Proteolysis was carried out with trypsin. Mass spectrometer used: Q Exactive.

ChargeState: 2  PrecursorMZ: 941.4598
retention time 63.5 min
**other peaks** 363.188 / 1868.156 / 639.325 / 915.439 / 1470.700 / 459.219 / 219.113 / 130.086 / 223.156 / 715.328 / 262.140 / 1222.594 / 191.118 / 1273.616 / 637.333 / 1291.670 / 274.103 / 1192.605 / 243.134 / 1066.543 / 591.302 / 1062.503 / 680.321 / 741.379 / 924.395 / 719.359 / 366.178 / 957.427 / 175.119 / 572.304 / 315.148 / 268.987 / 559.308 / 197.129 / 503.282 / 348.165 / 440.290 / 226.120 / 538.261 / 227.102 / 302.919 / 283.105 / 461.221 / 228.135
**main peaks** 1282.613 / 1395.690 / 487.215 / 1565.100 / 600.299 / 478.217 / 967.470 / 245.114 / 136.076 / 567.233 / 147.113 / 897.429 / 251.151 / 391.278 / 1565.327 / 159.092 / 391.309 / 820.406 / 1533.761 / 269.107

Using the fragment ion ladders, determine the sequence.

At charge 2+, a precursor m/z of 941.4598 gives a neutral mass of 1880.905 Da.

y series, reading in from the C-terminus, initial value water plus a proton (19.018):
y1 147.113: +128.095 = K
y2 262.140: +115.027 = D
y3 363.188: +101.048 = T
y4 478.217: +115.029 = D
y5 591.302: +113.085 = L/I
y6 719.359: +128.057 = Q
y7 820.406: +101.047 = T
y8 967.470: +147.064 = F
y9 1066.543: +99.073 = V
y11 1282.613: +216.070 = a gap that fits D + T, or E + S (order open)
y12 1395.690: +113.077 = L/I
Step from the final y ion to the whole peptide (MH+): 486.22 = a stretch that the mass alone does not identify

Here is the b series, read from the N-terminus and starting from a proton (1.007):
b2 219.113: +218.106 = a gap that fits A + F (order open)
b4 487.215: +268.102 = a gap that fits H + M (order open)
b5 600.299: +113.084 = L/I
b6 715.328: +115.029 = D
b8 915.439: +200.111 = a gap that fits L/I + S, or T + V (order open)
b9 1062.503: +147.064 = F

Across the two ladders, b 715.328 to the complement of y 1066.543: 101.05 = T

So far the sequence reads [218.106 Da][268.102 Da]LDTVFTQLDTDK, with masses in place of the unread parts. L stands for leucine or isoleucine, which have the same mass.

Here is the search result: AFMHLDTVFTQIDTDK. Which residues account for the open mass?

AF weighs 218.106, for the gap of 218.106.
MH weighs 268.099, for the gap of 268.102.
The peptide's calculated mass is 1880.898 Da.

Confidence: 99%
Peaks accounted for:
y1-NH3: 130.09
y1: 147.11
a2: 191.12
b2: 219.11
internal HL-CO: 223.16
y2-NH3: 245.11
internal HL: 251.15
y2: 262.14
internal MH: 269.11
y3: 363.19
internal HLD: 366.18
a4: 459.22
y4: 478.22
b4: 487.22
a5: 572.30
y5: 591.30
b5: 600.30
b6: 715.33
y6: 719.36
y7: 820.41
b8-H2O: 897.43
b8: 915.44
y8: 967.47
b9: 1062.50
y9: 1066.54
b11-H2O: 1273.62
y11: 1282.61
y12: 1395.69